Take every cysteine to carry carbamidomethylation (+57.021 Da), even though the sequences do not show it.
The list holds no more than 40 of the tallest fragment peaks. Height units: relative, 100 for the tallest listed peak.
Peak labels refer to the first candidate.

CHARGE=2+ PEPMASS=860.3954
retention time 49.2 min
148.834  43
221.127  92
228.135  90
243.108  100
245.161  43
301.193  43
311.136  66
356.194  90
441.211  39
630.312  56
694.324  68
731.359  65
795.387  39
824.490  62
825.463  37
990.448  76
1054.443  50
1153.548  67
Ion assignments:
y6: 694.324
b2: 228.135
b3: 356.194
Peptide call: INQFYMQTSQNM[+15.9949]AK (prob. 0.35); or INQFYM[+15.9949]QTSQNMAK (prob. 0.25); or something else (prob. 0.40)
Localization is not certain.
Precursor neutral mass: 1718.776 Da

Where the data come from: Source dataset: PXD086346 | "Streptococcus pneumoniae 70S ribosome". The material is from Streptococcus pneumoniae TIGR4. Digestion protease: trypsin. Tandem mass spectra were obtained on Q Exactive HF.